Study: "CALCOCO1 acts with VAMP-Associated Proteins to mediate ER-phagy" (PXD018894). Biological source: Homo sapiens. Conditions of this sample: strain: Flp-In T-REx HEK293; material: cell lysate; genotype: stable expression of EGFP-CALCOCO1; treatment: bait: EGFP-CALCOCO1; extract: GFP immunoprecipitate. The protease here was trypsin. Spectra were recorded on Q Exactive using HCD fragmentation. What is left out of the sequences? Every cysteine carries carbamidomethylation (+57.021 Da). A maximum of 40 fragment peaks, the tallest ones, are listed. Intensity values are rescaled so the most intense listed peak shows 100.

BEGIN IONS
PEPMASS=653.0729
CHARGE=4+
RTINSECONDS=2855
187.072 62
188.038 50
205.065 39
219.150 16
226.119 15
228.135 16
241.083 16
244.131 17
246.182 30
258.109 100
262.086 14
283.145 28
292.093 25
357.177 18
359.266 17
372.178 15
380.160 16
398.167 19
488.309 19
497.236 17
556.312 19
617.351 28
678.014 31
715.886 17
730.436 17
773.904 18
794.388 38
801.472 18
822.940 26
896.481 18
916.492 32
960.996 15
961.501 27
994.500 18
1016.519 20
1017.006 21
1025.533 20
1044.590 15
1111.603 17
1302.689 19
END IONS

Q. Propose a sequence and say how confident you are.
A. GM(ox)GEAVQEFVDKEEKDAIEELVK
Est. probability: 99%

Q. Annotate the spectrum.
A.
  205.065 b2+
  246.182 y2+
  258.109 GEA internal
  262.086 b3+
  357.177 VQE internal
  359.266 y3+
  372.178 IEE internal
  398.167 b5-CH4SO+
  488.309 y4+
  497.236 b6-CH4SO+
  617.351 y5+
  715.886 y12++
  730.436 y6+
  801.472 y7+
  822.940 y14++
  896.481 y15++
  916.492 y8+
  960.996 y16++
  961.501 y16++ M+1
  1016.519 y17-NH3++
  1044.590 y9+
  1302.689 y11+